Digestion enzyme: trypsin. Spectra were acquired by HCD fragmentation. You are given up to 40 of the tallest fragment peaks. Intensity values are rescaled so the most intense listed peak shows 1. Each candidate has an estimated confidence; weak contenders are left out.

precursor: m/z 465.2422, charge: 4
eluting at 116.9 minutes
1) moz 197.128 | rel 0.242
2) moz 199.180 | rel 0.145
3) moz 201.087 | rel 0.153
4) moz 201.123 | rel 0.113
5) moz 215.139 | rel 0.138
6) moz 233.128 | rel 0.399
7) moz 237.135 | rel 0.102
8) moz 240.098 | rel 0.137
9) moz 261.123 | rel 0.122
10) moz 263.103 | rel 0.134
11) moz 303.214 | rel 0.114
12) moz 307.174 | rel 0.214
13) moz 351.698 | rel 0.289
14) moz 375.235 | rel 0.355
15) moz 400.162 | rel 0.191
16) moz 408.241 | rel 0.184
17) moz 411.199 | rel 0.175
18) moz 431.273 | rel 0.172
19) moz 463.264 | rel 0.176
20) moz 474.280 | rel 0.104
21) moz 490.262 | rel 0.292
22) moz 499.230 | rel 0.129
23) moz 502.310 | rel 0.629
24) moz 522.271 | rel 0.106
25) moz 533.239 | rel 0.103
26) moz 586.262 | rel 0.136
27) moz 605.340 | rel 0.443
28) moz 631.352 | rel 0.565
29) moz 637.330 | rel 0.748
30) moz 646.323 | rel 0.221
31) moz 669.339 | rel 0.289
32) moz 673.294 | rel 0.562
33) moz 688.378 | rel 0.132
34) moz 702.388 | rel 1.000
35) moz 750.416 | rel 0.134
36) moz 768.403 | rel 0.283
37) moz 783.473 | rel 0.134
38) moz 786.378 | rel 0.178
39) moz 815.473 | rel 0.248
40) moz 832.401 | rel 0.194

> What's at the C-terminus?
R (arginine).

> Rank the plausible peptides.
1. SSVHFDLEQLAEAQKR (confidence 0.99)

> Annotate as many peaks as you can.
[(201.087, "int. AE"), (237.135, "int. VH"), (263.103, "int. FD"), (303.214, "y2"), (307.174, "y5-H2O++"), (351.698, "y6++"), (400.162, "int. HFD"), (408.241, "y7++"), (411.199, "b4"), (431.273, "y3"), (463.264, "y8-H2O++"), (499.230, "int. VHFD"), (502.310, "y4"), (631.352, "y5"), (673.294, "b6"), (702.388, "y6"), (786.378, "b7"), (815.473, "y7")]

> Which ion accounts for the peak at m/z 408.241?
The peak at m/z 408.241 is assigned to y7++, which represents the last 7 residues (LAEAQKR), charge 2+.

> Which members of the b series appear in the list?
b4, b6 and b7.